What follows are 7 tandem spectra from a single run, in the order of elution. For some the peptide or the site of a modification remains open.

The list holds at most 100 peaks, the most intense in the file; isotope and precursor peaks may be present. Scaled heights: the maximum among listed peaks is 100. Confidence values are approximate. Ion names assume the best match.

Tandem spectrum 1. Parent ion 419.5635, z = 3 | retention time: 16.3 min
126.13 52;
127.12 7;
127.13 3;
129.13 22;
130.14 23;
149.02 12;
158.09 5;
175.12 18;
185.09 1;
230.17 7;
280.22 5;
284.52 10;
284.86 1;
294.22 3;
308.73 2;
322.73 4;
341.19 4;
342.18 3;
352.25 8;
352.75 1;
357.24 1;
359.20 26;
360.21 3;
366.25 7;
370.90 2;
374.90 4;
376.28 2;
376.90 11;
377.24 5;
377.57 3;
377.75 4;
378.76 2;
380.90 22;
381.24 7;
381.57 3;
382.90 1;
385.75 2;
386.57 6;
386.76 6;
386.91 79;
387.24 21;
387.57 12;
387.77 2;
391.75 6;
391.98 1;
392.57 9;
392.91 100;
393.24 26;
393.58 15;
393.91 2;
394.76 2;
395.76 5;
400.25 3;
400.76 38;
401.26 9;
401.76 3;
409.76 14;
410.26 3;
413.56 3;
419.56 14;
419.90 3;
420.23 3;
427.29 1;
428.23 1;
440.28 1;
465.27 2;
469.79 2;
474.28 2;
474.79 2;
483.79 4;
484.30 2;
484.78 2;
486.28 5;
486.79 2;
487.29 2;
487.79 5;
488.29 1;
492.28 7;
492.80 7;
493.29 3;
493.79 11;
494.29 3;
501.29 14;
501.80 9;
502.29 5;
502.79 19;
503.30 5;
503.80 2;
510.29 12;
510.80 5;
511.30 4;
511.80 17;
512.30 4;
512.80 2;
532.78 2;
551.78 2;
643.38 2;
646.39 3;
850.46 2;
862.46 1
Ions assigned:
175.12 y1 +R
359.20 y3 +PS
294.22 b1 2+ +(+229.16)-K(+229.16)
322.73 b2 2+ +G
366.25 b3 2+ +S
158.09 y1-NH3
341.19 y3-H2O
342.18 y3-NH3
428.23 y4-H3PO4
357.24 b3-H2O 2+
400.76 b4-H3PO4 2+
492.80 b6-H3PO4 2+
532.78 b6-H2O 2+
386.91 precursor-H3PO4 3+
413.56 precursor-H2O 3+
419.56 precursor 3+
230.17 cleaved tag
126.13 tag reporter
127.12 tag reporter
127.13 tag reporter
129.13 tag reporter
130.14 tag reporter
360.21 y3 isotope
387.24 precursor-H3PO4 3+ isotope
387.57 precursor-H3PO4 3+ 2nd isotope
401.26 b4-H3PO4 2+ isotope
401.76 b4-H3PO4 2+ 2nd isotope
419.90 precursor 3+ isotope
420.23 precursor 3+ 2nd isotope
Peptide call: (+229.16)-K(+229.16)GSS(+79.97)PSR
Reliability: 95%
Could also be: -
Modified residues: a TMT 6/10/11-plex tag on the N-terminus, a TMT 6/10/11-plex tag on K1 and phosphorylation on S4
Elemental formula: C44[13C]8H92N13[15N]2O18P
Theoretical neutral mass: 1255.6691 Da
Mass error: -0.4 ppm
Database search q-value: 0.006
Protein's organism: Homo sapiens
Residues whose order the peaks leave open: P5-S6

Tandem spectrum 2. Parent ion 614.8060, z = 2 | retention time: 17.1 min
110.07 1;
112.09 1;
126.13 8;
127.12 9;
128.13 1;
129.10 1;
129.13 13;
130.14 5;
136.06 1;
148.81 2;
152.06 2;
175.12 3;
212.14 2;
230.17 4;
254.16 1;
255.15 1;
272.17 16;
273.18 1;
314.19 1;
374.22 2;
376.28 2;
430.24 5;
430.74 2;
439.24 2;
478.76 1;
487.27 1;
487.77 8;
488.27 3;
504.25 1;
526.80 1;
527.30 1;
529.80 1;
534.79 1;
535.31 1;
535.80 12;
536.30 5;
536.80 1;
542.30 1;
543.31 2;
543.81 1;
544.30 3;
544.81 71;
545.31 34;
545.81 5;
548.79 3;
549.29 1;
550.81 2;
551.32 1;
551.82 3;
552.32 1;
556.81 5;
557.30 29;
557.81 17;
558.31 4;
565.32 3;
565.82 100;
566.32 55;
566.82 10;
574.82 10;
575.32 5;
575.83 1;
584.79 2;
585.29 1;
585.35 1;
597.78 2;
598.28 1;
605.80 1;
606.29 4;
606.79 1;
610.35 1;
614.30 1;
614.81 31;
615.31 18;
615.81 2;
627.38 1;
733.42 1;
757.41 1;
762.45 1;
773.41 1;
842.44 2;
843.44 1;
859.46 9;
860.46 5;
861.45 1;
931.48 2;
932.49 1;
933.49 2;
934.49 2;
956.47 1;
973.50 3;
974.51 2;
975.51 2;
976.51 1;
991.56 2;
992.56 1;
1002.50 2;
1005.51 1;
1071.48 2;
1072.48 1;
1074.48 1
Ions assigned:
175.12 y1 +R
272.17 y2 +P
374.22 b2 +(+229.16)-GS
627.38 b4 +PR
314.19 b4 2+
254.16 y2-H2O
255.15 y2-NH3
504.25 y4-H3PO4
757.41 y6-H3PO4
610.35 b4-NH3
773.41 b5-NH3
859.46 b6-H3PO4
430.24 b6-H3PO4 2+
478.76 b7-H3PO4 2+
565.82 precursor-H3PO4 2+
605.80 precursor-H2O 2+
606.29 precursor-NH3 2+
614.81 precursor 2+
112.09 imm. R-NH3
230.17 cleaved tag
126.13 tag reporter
127.12 tag reporter
128.13 tag reporter
129.13 tag reporter
130.14 tag reporter
273.18 y2 isotope
430.74 b6-H3PO4 2+ isotope
566.32 precursor-H3PO4 2+ isotope
566.82 precursor-H3PO4 2+ 2nd isotope
606.79 precursor-NH3 2+ isotope
615.31 precursor 2+ isotope
615.81 precursor 2+ 2nd isotope
860.46 b6-H3PO4 isotope
Peptide call: (+229.16)-GSPRYS(+79.97)PR
Reliability: 98%
Could also be: -
Modified residues: a TMT 6/10/11-plex tag on the N-terminus and phosphorylation on S6
Elemental formula: C47[13C]4H83N15[15N]O17P
Theoretical neutral mass: 1227.5964 Da
Mass error: +0.8 ppm
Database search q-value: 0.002
Protein's organism: Homo sapiens
Residues whose order the peaks leave open: G1-S2, P3-R4, Y5-S6

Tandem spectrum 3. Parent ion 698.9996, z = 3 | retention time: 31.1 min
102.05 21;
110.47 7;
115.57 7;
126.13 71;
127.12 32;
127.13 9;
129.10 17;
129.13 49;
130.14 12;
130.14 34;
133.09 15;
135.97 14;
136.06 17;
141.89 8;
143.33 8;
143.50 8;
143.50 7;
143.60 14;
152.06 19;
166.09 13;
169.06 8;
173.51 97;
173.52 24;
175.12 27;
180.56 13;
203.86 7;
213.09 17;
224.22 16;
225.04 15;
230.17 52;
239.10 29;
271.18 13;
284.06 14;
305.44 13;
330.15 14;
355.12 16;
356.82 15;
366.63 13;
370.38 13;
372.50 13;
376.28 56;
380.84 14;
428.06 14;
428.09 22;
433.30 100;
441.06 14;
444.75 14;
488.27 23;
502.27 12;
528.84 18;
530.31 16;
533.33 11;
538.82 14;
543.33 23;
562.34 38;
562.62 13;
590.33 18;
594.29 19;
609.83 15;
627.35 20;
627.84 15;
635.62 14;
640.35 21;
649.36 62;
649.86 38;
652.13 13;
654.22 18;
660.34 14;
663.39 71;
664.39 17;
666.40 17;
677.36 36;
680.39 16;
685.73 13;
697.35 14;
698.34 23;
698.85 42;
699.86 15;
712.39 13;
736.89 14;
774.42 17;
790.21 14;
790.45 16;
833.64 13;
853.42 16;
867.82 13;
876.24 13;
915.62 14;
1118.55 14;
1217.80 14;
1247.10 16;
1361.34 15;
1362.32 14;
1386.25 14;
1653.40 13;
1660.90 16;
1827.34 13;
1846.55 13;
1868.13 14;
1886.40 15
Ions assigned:
376.28 y1 +K(+229.16)
433.30 y2 +G
562.34 y3 +E
663.39 y4 +T
590.33 b4
677.36 b5 +S
790.45 b6 +L
774.42 y5-H2O
1118.55 b10-H3PO4
102.05 imm. E
230.17 cleaved tag
126.13 tag reporter
127.12 tag reporter
127.13 tag reporter
129.13 tag reporter
130.14 tag reporter
130.14 tag reporter
664.39 y4 isotope
Peptide call: (+229.16)-ASTTSLS(+79.97)GSDSETEGK(+229.16)
Reliability: 70%
Could also be: (+229.16)-ASTTSLSGS(+79.97)DSETEGK(+229.16) 30%
These differ only in where the modification sits.
Protein's organism: Homo sapiens

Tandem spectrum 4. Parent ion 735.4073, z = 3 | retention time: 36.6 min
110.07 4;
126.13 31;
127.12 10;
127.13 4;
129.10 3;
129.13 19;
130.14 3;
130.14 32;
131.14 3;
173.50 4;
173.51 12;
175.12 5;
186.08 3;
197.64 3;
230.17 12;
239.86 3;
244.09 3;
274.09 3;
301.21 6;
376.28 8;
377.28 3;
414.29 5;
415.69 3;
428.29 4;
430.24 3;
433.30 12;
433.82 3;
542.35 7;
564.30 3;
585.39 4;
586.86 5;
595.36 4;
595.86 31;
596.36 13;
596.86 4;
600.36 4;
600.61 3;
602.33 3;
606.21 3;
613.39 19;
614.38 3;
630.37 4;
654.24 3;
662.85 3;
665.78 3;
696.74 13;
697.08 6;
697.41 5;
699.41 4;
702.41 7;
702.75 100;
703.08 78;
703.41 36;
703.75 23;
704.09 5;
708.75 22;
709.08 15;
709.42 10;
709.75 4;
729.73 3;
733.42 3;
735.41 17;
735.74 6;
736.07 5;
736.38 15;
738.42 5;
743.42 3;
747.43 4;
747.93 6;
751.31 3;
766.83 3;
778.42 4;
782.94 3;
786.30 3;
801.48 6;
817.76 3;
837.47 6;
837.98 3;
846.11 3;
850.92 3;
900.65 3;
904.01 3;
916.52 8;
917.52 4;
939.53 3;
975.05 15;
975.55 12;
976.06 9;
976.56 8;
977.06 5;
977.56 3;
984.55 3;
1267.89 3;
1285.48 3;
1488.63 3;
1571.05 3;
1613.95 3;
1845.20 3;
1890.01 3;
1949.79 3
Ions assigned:
376.28 y1 +K(+229.16)
433.30 y2 +G
595.86 y7 2+
301.21 b1 +(+229.16)-A
414.29 b2 +L
542.35 b3 +Q
613.39 b4 +A
778.42 b10 2+
586.86 y7-H2O 2+
630.37 y8-H3PO4 2+
747.43 y10-H3PO4 2+
782.94 y11-H3PO4 2+
916.52 b7-H3PO4
837.47 b12-H3PO4 2+
585.39 a4
702.75 precursor-H3PO4 3+
729.73 precursor-NH3 3+
735.41 precursor 3+
110.07 imm. H
230.17 cleaved tag
126.13 tag reporter
127.12 tag reporter
127.13 tag reporter
129.13 tag reporter
130.14 tag reporter
130.14 tag reporter
131.14 tag reporter
377.28 y1 isotope
596.36 y7 2+ isotope
596.86 y7 2+ 2nd isotope
703.08 precursor-H3PO4 3+ isotope
703.41 precursor-H3PO4 3+ 2nd isotope
703.75 precursor-H3PO4 3+ 3rd isotope
735.74 precursor 3+ isotope
736.07 precursor 3+ 2nd isotope
747.93 y10-H3PO4 2+ isotope
837.98 b12-H3PO4 2+ isotope
917.52 b7-H3PO4 isotope
Peptide call: (+229.16)-ALQAPHS(+79.97)PSK(+229.16)TDGK(+229.16)
Reliability: 95%
Could also be: -
Modified residues: a TMT 6/10/11-plex tag on the N-terminus, phosphorylation on S7, a TMT 6/10/11-plex tag on K10 and a TMT 6/10/11-plex tag on K14
Elemental formula: C85[13C]12H162N22[15N]3O30P
Theoretical neutral mass: 2203.1971 Da
Mass error: +1.4 ppm
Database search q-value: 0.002
Protein's organism: Homo sapiens
Residues whose order the peaks leave open: P5-S7, P8-K10, T11-D12

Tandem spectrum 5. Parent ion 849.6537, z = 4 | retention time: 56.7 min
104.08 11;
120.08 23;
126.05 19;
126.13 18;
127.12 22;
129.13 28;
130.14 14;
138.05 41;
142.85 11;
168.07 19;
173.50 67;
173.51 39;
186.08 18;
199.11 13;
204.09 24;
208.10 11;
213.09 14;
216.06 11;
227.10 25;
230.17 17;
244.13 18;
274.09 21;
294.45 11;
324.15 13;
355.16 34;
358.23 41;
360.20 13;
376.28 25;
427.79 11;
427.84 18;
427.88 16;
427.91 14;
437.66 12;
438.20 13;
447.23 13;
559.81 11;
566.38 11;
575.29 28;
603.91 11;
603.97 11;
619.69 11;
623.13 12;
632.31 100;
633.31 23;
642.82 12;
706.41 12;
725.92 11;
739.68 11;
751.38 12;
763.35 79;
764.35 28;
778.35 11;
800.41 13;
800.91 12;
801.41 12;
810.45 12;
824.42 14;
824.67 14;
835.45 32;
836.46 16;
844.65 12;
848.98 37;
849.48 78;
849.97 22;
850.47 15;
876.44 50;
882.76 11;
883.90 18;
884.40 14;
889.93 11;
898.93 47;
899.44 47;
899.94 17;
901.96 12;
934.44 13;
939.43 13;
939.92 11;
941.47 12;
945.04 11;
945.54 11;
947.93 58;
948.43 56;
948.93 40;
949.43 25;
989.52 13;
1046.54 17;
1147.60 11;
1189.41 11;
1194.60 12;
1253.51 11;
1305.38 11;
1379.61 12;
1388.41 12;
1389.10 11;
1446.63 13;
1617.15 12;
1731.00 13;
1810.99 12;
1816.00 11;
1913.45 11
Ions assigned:
360.20 y4
447.23 y5 +S
575.29 y7 +GA
632.31 y8 +G
763.35 y9 +M
876.44 y10 +L
1046.54 y12 +GL
1147.60 y13 +T
751.38 y16 2+ +PEQ
358.23 b2 +(+229.16)-GA
706.41 b6
835.45 b7 +E
989.52 b9 +PG
883.90 b16 2+
947.93 b17 2+ +Q
898.93 b17-H3PO4 2+
939.43 b17-NH3 2+
355.16 EQP internal
438.20 PGEPG internal
230.17 cleaved tag
126.13 tag reporter
127.12 tag reporter
129.13 tag reporter
130.14 tag reporter
633.31 y8 isotope
764.35 y9 isotope
836.46 b7 isotope
899.44 b17-H3PO4 2+ isotope
899.94 b17-H3PO4 2+ 2nd isotope
948.43 b17 2+ isotope
948.93 b17 2+ 2nd isotope
949.43 b17 2+ 3rd isotope
Peptide call: (+229.16)-GAPPPGEPGLS(+79.97)HSGSEQPEQTGLLMGGASGGAR
Reliability: 55%
Could also be: (+229.16)-GAPPPGEPGLSHS(+79.97)GSEQPEQTGLLMGGASGGAR 20%; (+229.16)-GAPPPGEPGLSHSGS(+79.97)EQPEQTGLLMGGASGGAR 15%
These differ only in where the modification sits.
Protein's organism: Homo sapiens

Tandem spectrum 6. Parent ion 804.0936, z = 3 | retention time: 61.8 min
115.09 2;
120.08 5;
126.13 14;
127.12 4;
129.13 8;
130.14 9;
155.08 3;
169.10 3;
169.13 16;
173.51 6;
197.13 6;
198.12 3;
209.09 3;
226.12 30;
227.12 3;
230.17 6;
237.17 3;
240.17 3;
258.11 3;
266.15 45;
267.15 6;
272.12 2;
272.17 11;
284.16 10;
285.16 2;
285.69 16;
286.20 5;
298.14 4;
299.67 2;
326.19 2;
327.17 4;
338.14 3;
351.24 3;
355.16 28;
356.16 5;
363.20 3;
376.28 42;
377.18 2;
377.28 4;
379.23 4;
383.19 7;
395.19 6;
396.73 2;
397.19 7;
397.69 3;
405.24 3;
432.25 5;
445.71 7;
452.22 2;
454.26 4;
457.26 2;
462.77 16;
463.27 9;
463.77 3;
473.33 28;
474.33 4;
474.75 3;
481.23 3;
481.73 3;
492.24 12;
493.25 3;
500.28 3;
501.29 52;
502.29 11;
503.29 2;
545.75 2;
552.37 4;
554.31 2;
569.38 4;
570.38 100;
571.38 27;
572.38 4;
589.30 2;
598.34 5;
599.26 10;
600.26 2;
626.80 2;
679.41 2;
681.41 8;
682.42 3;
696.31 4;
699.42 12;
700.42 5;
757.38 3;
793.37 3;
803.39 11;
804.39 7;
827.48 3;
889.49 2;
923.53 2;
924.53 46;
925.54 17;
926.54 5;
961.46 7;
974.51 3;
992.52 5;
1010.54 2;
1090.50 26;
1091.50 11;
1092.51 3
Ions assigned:
376.28 y1 +K(+229.16)
473.33 y2 +P
237.17 y2 2+
570.38 y3 +P
285.69 y3 2+
699.42 y4 +E
827.48 y5 +Q
924.53 y6 +P
462.77 y6 2+
599.26 b3 +(+229.16)-STT(+79.97)
696.31 b4 +P
793.37 b5 +P
961.46 b7 +PA
1090.50 b8 +E
552.37 y3-H2O
681.41 y4-H2O
405.24 y5-H2O 2+
454.26 y6-NH3 2+
554.31 y8-NH3 2+
501.29 b3-H3PO4
598.34 b4-H3PO4
992.52 b8-H3PO4
169.10 PA internal
169.13 PV-CO internal
197.13 PV internal
198.12 PQ-CO internal
226.12 PQ internal
258.11 QE internal
266.15 PPA internal
284.16 PVS internal
298.14 PAE internal
355.16 PQE internal
363.20 PPPA internal
395.19 PPAE internal
452.22 PQEP internal
492.24 PPPAE internal
589.30 PPPAEP internal
230.17 cleaved tag
126.13 tag reporter
127.12 tag reporter
129.13 tag reporter
130.14 tag reporter
227.12 PQ internal isotope
267.15 PPA internal isotope
285.16 PVS internal isotope
286.20 y3 2+ isotope
356.16 PQE internal isotope
377.28 y1 isotope
463.27 y6 2+ isotope
463.77 y6 2+ 2nd isotope
474.33 y2 isotope
493.25 PPPAE internal isotope
502.29 b3-H3PO4 isotope
503.29 b3-H3PO4 2nd isotope
571.38 y3 isotope
572.38 y3 2nd isotope
600.26 b3 isotope
682.42 y4-H2O isotope
700.42 y4 isotope
925.54 y6 isotope
926.54 y6 2nd isotope
1091.50 b8 isotope
1092.51 b8 2nd isotope
Peptide call: (+229.16)-STT(+79.97)PPPAEPVSLPQEPPK(+229.16)
Reliability: 60%
Could also be: (+229.16)-ST(+79.97)TPPPAEPVSLPQEPPK(+229.16) 25%; (+229.16)-S(+79.97)TTPPPAEPVSLPQEPPK(+229.16) 10%
These differ only in where the modification sits.
Protein's organism: Homo sapiens

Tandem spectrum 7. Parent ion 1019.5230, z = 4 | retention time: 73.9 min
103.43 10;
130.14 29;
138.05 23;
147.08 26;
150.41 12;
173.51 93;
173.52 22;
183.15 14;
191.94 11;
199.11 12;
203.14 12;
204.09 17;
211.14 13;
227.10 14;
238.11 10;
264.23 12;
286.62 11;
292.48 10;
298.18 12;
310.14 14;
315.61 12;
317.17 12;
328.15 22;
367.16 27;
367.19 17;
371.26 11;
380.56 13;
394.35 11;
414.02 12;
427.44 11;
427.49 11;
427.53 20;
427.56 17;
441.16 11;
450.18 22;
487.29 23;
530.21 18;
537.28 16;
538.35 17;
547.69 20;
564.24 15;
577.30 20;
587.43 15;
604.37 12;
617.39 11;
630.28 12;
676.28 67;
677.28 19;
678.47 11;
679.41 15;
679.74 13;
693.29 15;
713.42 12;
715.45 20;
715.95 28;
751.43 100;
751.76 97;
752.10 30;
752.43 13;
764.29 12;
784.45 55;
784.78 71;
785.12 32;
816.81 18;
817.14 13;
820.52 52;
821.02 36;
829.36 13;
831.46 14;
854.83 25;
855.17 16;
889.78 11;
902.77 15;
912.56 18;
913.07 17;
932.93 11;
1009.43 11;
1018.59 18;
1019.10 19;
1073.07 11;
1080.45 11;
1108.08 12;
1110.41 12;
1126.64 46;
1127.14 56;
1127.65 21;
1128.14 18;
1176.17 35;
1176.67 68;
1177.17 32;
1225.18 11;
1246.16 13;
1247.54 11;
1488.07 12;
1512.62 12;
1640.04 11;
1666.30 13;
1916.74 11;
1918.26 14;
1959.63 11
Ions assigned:
147.08 y1 +Q
450.18 y4 +TSD
676.28 y6 +PE
587.43 b1 +(+229.16)-K(+229.16)
487.29 b5 2+
715.45 b7 2+ +VK(+229.16)
1640.04 b9 +PL
820.52 b9 2+
912.56 b11 2+ +PS
679.41 b13 3+ +PD
1126.64 b15 2+ +TD
751.43 b15 3+
1176.17 b16 2+ +V
784.45 b16 3+
816.81 b17 3+ +P
298.18 LPS internal
310.14 PET-H2O internal
328.15 PET internal
530.21 PETSD internal
564.24 PLSS(+79.97)V internal
693.29 PLSS(+79.97)VE internal
130.14 tag reporter
677.28 y6 isotope
679.74 b13 3+ isotope
715.95 b7 2+ isotope
751.76 b15 3+ isotope
752.10 b15 3+ 2nd isotope
752.43 b15 3+ 3rd isotope
784.78 b16 3+ isotope
785.12 b16 3+ 2nd isotope
817.14 b17 3+ isotope
821.02 b9 2+ isotope
913.07 b11 2+ isotope
1127.14 b15 2+ isotope
1127.65 b15 2+ 2nd isotope
1176.67 b16 2+ isotope
1177.17 b16 2+ 2nd isotope
Peptide call: (+229.16)-K(+229.16)SPSDVK(+229.16)PLPSPDTDVPLSS(+79.97)VEIENPETSDQ
Reliability: 45%
Could also be: (+229.16)-K(+229.16)SPSDVK(+229.16)PLPSPDTDVPLS(+79.97)SVEIENPETSDQ 45%
These differ only in where the modification sits.
Protein's organism: Homo sapiens

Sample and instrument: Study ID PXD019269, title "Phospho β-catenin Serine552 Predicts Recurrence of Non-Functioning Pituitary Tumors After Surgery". Sample organism: Homo sapiens. The peptides result from digestion with trypsin. Acquisition: HCD on LTQ Orbitrap.